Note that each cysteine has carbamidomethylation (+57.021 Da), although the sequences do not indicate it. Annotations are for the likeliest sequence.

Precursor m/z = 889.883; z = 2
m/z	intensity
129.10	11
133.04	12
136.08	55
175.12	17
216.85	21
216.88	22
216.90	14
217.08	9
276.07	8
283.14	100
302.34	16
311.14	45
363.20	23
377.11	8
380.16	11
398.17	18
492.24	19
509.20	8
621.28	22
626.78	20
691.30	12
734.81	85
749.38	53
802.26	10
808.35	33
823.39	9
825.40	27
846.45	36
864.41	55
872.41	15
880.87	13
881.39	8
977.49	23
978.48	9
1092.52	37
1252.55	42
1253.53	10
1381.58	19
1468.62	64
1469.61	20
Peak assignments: 283.14 (a2) | 734.81 (y12^2+) | 1468.62 (y12) | 136.08 (immonium Y) | 864.41 (y7) | 749.38 (y6) | 311.14 (b2) | 1252.55 (y10) | 1092.52 (y9) | 808.35 (y13^2+) | 977.49 (y8) | 363.20 (y3) | 621.28 (y5) | 626.78 (y10^2+) | 492.24 (y4) | 1381.58 (y11) | 398.17 (b3) | 175.12 (y1) | 880.87 (prec-H2O^2+) | 133.04 (immonium C(cam)) | 691.30 (y11^2+) | 380.16 (b3-H2O) | 217.08 (internal SE) | 377.11 (internal SEC) | 509.20 (b4-H2O) | 276.07 (internal CD)
Sequence: YFSECDIDKEETSR (99%)
Modified residues: only the fixed ones | Matched intensity: 78% | Cleavages seen: 12 of 13 | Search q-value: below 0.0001 | From protein: Uncharacterized protein (QR46_2370, A0A132NUB7) | Protein positions: 180-193

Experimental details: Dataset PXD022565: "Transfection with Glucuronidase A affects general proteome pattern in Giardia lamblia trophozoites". The sample was obtained from Giardia duodenalis assemblage B. Experimental condition: strain: WBC6; material: trophozoites; genotype: wild type (untransfected); medium: modified TYI-S-33. The digesting enzyme was trypsin. Note that the data were acquired on Q Exactive HF with HCD fragmentation.